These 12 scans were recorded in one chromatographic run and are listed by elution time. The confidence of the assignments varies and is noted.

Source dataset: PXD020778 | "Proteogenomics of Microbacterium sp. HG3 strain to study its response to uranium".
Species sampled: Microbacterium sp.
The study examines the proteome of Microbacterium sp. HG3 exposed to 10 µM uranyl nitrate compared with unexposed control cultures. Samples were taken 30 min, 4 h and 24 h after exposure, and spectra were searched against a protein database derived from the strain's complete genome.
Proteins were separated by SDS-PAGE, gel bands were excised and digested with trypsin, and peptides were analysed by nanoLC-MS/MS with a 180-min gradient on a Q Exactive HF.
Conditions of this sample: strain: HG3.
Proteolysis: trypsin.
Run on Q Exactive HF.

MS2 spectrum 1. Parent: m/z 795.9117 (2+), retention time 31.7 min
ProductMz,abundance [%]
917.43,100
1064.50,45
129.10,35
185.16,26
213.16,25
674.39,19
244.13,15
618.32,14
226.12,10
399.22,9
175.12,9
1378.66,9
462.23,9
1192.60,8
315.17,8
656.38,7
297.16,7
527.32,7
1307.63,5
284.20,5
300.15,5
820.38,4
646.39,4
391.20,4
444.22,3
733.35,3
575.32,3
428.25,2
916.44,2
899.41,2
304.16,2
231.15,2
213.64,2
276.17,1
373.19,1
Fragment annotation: {"y1": 175.12, "a2": 185.16, "b2": 213.16, "int. DK": 244.13, "int. KF": 276.17, "b3": 284.20, "int. LAD": 300.15, "y2": 304.16, "int. ADK": 315.17, "int. DKF": 391.20, "b4": 399.22, "int. LADK": 428.25, "int. ADKF": 462.23, "b5": 527.32, "y5": 618.32, "a6": 646.39, "b6-H2O": 656.38, "b6": 674.39, "y6": 733.35, "y7": 820.38, "y8-H2O": 899.41, "y8": 917.43, "y9": 1064.50, "y10": 1192.60, "y11": 1307.63, "y12": 1378.66}
Likeliest peptide: VLADKFPSDTNVQ[Deamidated]R
Reliability: fairly high, 90%
Lower-ranked matches: VLADKFPSDTN[Deamidated]VQR [very low, 5%]
These differ only in where the modification sits.
Error: +2.5 ppm | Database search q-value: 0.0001

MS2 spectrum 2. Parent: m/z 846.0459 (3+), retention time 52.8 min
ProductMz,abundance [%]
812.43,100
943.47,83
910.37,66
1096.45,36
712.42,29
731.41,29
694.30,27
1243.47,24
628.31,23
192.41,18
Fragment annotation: {"b6": 628.31, "y5": 694.30, "b8": 812.43, "y7": 910.37, "b9": 943.47, "y8": 1096.45, "y9": 1243.47}
Likeliest peptide: RPTSGELAMYSVM[Oxidation]WSEHC[Carbamidomethyl]SYK as its M+1 isotope
Reliability: medium, 80%
Lower-ranked matches: RPTSGELAMYSVMW[Oxidation]SEHC[Carbamidomethyl]SYK as its M+1 isotope [very low, 5%]
These differ only in where the modification sits.

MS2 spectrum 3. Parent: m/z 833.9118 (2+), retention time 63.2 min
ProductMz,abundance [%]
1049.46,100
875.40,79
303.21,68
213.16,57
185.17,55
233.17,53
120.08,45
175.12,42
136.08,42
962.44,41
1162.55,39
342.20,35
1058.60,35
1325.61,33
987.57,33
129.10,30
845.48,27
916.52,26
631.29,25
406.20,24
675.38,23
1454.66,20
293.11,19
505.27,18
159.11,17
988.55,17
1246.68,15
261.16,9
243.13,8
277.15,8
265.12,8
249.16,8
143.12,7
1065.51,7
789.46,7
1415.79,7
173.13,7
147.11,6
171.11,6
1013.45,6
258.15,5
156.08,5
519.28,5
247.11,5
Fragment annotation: {"imm(Y)": 136.08, "y1": 175.12, "a2": 185.17, "b2": 213.16, "int. LE": 243.13, "int. YL-CO": 249.16, "int. EY-CO": 265.12, "int. YL": 277.15, "int. EY": 293.11, "b3": 342.20, "int. LEY": 406.20, "b4": 505.27, "int. LEYL": 519.28, "y5-H2O": 631.29, "y7": 875.40, "y8": 962.44, "y9": 1049.46, "y10": 1162.55, "y11": 1325.61, "y12": 1454.66}
Likeliest peptide: VLEYLSSPEW[Oxidation]ANSR
Reliability: medium, 70%
Lower-ranked matches: none

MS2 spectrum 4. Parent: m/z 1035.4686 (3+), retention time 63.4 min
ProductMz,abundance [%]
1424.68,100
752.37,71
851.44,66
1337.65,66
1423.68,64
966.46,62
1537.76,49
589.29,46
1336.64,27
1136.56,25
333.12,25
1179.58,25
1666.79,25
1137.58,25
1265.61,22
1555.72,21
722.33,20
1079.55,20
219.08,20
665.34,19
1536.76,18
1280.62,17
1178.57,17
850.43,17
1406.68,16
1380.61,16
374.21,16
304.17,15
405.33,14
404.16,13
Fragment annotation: {"y3": 374.21, "y5": 665.34, "b6": 722.33, "y6": 752.37, "b7": 850.43, "y7": 851.44, "y8": 966.46, "y9": 1079.55, "y10": 1136.56, "y11": 1265.61, "y24++": 1380.61}
Likeliest peptide: GREFTMKDAYSFDSSDEGLDVSYQAQR as its M+2 isotope
Reliability: fairly high, 90%
Lower-ranked matches: none
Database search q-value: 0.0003

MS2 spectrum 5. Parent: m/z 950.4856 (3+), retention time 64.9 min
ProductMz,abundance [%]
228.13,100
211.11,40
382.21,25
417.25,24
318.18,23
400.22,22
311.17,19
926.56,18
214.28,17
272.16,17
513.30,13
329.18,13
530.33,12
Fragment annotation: {"b2-NH3": 211.11, "b2": 228.13, "int. TAV": 272.16, "b3-H2O": 311.17, "y3": 318.18, "b3": 329.18, "b4-H2O": 382.21, "b4": 400.22, "y4": 417.25, "y5-NH3": 513.30, "y5": 530.33, "y9": 926.56}
Likeliest peptide: VQTAVLSADGSSRSEMSESPVTVIVNGK as its M+1 isotope
Reliability: fairly high, 90%
Lower-ranked matches: none
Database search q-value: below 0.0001

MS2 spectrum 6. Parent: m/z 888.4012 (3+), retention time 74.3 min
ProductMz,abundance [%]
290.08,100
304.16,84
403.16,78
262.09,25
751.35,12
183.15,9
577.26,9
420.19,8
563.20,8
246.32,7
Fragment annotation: {"a2": 262.09, "b2": 290.08, "y2": 304.16, "b3": 403.16, "b4": 563.20, "y5": 577.26}
Likeliest peptide: C[Carbamidomethyl]ELC[Carbamidomethyl]PLAGSC[Carbamidomethyl]AWLAAGRPDTGDER as its M+1 isotope
Reliability: low, 60%
Lower-ranked matches: none

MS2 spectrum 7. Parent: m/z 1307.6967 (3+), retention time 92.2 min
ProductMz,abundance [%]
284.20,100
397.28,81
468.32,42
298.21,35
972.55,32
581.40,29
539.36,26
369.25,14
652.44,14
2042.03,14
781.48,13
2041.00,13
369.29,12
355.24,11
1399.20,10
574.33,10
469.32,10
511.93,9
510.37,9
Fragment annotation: {"b3": 284.20, "int. IAL": 298.21, "b4": 397.28, "b5": 510.37, "y6": 574.33, "b6": 581.40, "b7": 652.44, "b8": 781.48, "y10": 972.55, "y19": 2041.00}
Likeliest peptide: VIALLAAETELPITEAKDHFEAQANRDGLVEASGALR as its M+2 isotope
Reliability: fairly high, 85%
Lower-ranked matches: none
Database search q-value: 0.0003

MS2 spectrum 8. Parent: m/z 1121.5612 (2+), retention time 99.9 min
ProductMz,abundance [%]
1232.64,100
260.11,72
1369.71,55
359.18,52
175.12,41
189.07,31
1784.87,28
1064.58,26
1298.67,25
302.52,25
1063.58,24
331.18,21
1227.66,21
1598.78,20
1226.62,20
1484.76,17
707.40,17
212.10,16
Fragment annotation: {"b2": 189.07, "b3": 260.11, "a4": 331.18, "b4": 359.18, "y10": 1064.58, "y12": 1298.67, "y13": 1369.71, "y15": 1598.78, "y16": 1784.87}
Likeliest peptide: GMAVVWNDAAYGAEVN[Deamidated]LYGLK
Reliability: low, 45%
Lower-ranked matches: GMAVVWNDAAYGAEVNLYGLK as its M+1 isotope [very low, 25%]; GMAVVWN[Deamidated]DAAYGAEVNLYGLK [very low, 20%]
The extra dalton could be deamidation or an isotope peak.

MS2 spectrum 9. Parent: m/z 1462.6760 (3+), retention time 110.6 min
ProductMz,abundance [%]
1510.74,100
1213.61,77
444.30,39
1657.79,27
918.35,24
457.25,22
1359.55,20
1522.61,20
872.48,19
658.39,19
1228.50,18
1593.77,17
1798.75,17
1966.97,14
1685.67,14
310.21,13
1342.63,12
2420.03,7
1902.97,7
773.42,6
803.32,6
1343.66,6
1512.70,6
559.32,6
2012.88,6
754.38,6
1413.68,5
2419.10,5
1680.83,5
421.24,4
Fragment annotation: {"int. PLV": 310.21, "y4": 444.30, "int. PLVM[Oxidation]": 457.25, "y5": 559.32, "y6": 658.39, "y7": 773.42, "b7": 803.32, "y8": 872.48, "b8": 918.35, "y11": 1213.61, "b11": 1228.50, "y12": 1342.63, "b12": 1359.55, "y13": 1413.68, "y14": 1510.74, "b13": 1522.61, "y15-CH4SO": 1593.77, "y15": 1657.79, "b14": 1685.67, "b15": 1798.75, "y18": 1966.97, "b17": 2012.88}
Likeliest peptide: MYGGQHEDPNVMYYITLYNEPLVM[Oxidation]PAEPEDVDVDGIVR as its M+1 isotope
Reliability: medium, 65%
Lower-ranked matches: MYGGQHEDPNVMYYITLYN[Deamidated]EPLVM[Oxidation]PAEPEDVDVDGIVR [very low, 30%]
The extra dalton could be deamidation or an isotope peak.

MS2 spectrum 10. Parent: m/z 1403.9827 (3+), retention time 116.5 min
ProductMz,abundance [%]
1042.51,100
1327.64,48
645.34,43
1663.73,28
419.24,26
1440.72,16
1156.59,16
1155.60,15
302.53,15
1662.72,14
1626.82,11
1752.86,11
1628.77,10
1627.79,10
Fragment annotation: {"y3": 419.24, "y5": 645.34, "y9": 1042.51, "y10": 1155.60, "y12": 1327.64, "y13": 1440.72, "y15": 1626.82, "b15": 1662.72, "b15 isotope": 1663.73}
Likeliest peptide: ADPADFEANPEKYDVPDSVVGFM[Oxidation]AGELGDLPGGWPEPFR as its M+2 isotope
Reliability: low, 55%
Lower-ranked matches: none

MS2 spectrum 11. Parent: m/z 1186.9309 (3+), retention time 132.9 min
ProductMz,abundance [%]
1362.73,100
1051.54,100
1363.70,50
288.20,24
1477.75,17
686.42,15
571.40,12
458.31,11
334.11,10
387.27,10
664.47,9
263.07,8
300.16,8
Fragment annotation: {"int. M[Oxidation]D": 263.07, "y2": 288.20, "int. GEL": 300.16, "int. AM[Oxidation]D": 334.11, "y3": 387.27, "y4": 458.31, "y5": 571.40, "y6": 686.42, "y9": 1051.54, "y12": 1362.73, "y13": 1477.75}
Likeliest peptide: LEFASLSTTGGTVGELLDAAM[Oxidation]DPTISYDDLAVIR as its M+1 isotope
Reliability: low, 60%
Lower-ranked matches: none

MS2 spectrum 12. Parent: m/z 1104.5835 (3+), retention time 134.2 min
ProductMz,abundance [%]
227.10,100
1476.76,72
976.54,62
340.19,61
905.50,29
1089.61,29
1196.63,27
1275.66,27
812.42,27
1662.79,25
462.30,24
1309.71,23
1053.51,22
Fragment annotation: {"int. PE": 227.10, "int. ELP": 340.19, "y4": 462.30, "b9": 812.42, "y8": 905.50, "y9": 976.54, "y10": 1089.61, "b13": 1196.63, "y12": 1275.66, "b14": 1309.71, "y15": 1476.76}
Likeliest peptide: AASGQVINALAAELPELWGGSADLAESNLTTIK as its M+1 isotope
Reliability: medium, 80%
Lower-ranked matches: none